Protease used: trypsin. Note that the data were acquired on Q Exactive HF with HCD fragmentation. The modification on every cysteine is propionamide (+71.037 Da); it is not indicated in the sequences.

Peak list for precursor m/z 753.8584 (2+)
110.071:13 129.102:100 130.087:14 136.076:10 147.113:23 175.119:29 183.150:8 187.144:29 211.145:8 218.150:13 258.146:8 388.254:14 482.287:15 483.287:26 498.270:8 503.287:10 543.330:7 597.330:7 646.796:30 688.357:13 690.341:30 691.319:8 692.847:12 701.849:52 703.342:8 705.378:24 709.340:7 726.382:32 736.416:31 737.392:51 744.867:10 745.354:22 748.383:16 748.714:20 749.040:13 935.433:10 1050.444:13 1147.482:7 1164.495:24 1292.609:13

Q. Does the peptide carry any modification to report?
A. Yes. On the peptide: deamidation on N9.

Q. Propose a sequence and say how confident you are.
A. TLKNDCEEN[+0.9840]GLAK, 0.98

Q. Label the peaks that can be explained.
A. 129.102 = y1-H2O | 130.087 = y1-NH3 | 147.113 = y1 | 187.144 = a2 | 218.150 = y2 | 388.254 = y4 | 503.287 = y5 | 646.796 = y11²⁺ | 703.342 = y12²⁺ | 744.867 = prec-H2O²⁺ | 745.354 = prec-NH3²⁺ | 1050.444 = y9 | 1164.495 = y10

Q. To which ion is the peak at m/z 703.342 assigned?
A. What appears at m/z 703.342 is y12²⁺, namely the last 12 residues (LKNDCEENGLAK), charge 2+.

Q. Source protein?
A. 17S U2 SnRNP complex component HTATSF1 (HTATSF1, O43719), residues 507 to 519.

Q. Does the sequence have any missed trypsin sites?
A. 1 found, after K3.